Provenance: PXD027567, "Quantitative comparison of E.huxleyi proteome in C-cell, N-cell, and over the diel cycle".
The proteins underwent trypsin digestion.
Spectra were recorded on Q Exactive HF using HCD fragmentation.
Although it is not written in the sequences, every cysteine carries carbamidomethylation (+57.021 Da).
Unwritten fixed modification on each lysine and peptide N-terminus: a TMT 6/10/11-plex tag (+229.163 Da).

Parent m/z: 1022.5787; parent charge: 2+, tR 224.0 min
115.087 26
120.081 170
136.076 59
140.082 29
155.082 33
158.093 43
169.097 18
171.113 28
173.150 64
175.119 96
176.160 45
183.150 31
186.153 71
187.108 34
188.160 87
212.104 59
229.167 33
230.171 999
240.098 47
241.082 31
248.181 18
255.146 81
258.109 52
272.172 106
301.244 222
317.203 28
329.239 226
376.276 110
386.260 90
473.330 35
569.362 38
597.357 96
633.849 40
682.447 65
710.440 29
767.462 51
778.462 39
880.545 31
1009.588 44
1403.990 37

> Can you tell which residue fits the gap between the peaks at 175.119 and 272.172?
It works out to 97.053, which fits proline (P) (residue mass 97.053).

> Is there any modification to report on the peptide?
None.

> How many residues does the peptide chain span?
16 amino acid residues.

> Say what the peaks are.
175.119 is y1; 272.172 is y2; 778.462 is y6; 329.239 is b1; 386.260 is b2; 597.357 is b4; 710.440 is b5; 767.462 is b6; 880.545 is b7; 1009.588 is b8; 158.093 is y1-NH3; 255.146 is y2-NH3; 301.244 is a1; 569.362 is a4; 682.447 is a5; 120.081 is immonium F; 230.171 is whole tag

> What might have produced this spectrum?
VGPNIGLEQEFFLVPR [high, 99%]

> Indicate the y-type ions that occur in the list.
y1, y2 and y6.

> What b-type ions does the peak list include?
b1, b2, b4, b5, b6, b7 and b8.

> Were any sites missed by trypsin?
Zero.

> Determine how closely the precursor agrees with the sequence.
Theoretical m/z = 1022.5751, thus error = +3.5 ppm.